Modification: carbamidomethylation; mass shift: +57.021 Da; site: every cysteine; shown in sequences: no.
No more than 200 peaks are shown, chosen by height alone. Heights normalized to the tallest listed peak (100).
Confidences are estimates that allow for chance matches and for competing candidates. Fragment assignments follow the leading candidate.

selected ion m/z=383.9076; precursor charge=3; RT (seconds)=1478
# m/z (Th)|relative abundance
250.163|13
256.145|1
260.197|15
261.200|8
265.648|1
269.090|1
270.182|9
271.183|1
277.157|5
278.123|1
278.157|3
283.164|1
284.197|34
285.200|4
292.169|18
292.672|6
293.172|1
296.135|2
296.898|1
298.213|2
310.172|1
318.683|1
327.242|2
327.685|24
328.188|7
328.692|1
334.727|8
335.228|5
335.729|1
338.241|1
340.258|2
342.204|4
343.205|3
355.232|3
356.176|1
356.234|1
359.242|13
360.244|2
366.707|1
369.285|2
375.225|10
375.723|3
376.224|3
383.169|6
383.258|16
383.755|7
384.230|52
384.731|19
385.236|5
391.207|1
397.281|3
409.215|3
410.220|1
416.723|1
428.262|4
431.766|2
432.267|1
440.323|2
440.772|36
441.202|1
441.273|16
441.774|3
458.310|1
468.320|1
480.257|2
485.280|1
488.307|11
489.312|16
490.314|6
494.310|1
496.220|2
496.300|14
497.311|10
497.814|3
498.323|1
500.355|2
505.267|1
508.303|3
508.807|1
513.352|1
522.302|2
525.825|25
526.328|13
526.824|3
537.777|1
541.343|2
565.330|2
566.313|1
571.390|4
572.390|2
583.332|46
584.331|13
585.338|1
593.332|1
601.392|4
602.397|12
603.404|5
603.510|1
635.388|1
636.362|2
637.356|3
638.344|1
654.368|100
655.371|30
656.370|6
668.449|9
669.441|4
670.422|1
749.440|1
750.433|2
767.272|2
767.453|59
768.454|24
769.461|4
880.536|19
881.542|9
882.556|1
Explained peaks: 359.242 y3 +LAR; 496.300 y4 +H; 583.332 y5 +S; 292.169 y5 2+; 654.368 y6 +A; 327.685 y6 2+; 767.453 y7 +L; 880.536 y8 +L; 440.772 y8 2+; 497.311 y9 2+ +L; 525.825 y10 2+ +G; 270.182 b3 +VGL; 488.307 b10 2+; 283.164 y5-H2O 2+; 636.362 y6-H2O; 318.683 y6-H2O 2+; 749.440 y7-H2O; 750.433 y7-NH3; 375.225 y7-H2O 2+; 431.766 y8-H2O 2+; 278.123 internal-ASH-H2O; 284.197 internal-GLL; 296.135 internal-ASH; 298.213 internal-LLA; 340.258 internal-LLL; 397.281 internal-GLLL; 271.183 b3 isotope; 285.200 internal-GLL isotope; 292.672 y5 2+ isotope; 293.172 y5 2+ 2nd isotope; 328.188 y6 2+ isotope; 328.692 y6 2+ 2nd isotope; 360.244 y3 isotope; 375.723 y7-H2O 2+ isotope; 432.267 y8-H2O 2+ isotope; 441.273 y8 2+ isotope; 441.774 y8 2+ 2nd isotope; 497.814 y9 2+ isotope; 526.328 y10 2+ isotope; 584.331 y5 isotope; 585.338 y5 2nd isotope; 655.371 y6 isotope; 656.370 y6 2nd isotope; 768.454 y7 isotope; 769.461 y7 2nd isotope; 881.542 y8 isotope
Putative IDs:
1. VGLLLASHLAR, 0.99
Calculated mass: 1148.7030 Da
Matched intensity: 66%
Bonds covered: 9 of 10
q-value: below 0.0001
From protein: Polyketide synthase type I (MXAN_3619, Q1D6B7)
Taxon: Myxococcus xanthus

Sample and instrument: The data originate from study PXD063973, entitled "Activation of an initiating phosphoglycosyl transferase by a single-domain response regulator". Sample organism: Myxococcus xanthus DK 1622. Proteins were digested with trypsin. Instrument: Orbitrap Exploris 480, HCD.